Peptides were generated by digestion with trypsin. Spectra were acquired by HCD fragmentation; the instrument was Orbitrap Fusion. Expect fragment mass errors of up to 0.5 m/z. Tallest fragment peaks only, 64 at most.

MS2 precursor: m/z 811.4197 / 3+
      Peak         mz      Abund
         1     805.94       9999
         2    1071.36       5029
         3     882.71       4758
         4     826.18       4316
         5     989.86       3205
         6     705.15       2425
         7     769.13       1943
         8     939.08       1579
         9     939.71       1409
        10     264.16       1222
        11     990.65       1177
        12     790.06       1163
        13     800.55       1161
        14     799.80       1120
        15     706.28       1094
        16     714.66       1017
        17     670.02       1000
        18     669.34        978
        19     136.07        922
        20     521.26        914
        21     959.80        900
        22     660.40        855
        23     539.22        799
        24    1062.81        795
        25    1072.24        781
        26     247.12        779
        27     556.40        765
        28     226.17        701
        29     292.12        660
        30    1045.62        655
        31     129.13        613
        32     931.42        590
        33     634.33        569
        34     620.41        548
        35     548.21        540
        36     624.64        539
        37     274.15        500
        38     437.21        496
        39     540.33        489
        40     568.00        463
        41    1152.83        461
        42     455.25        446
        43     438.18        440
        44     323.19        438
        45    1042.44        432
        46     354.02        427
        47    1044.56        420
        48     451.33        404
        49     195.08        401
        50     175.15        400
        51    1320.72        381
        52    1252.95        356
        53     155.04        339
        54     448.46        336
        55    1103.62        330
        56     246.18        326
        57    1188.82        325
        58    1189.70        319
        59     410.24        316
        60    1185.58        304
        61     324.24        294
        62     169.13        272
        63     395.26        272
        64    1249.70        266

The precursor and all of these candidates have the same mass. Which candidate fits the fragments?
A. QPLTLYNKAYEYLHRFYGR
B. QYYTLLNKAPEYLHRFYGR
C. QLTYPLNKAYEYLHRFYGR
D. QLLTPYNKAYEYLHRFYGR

B, QYYTLLNKAPEYLHRFYGR. Matched b and y ions stand at 8 for A, 17 for B, 7 for C and 6 for D.

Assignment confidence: secure
Matched peaks:
ion	m/z
y1+	175.15
y3+	395.26
y11++	705.15
y12++	769.13
y13++	826.18
y14++	882.71
y15++	939.08
y16++	989.86
y17++	1071.36
y17+++	714.66
y18++	1152.83
b2+	292.12
b3+	455.25
b9++	548.21
b13++	799.80
y7-NH3+	931.42
b2-H2O+	274.15
b3-H2O+	437.21
a2+	264.16
y16+++ or y10-H2O++	660.40
b5+ or y10++	669.34
imm. Y	136.07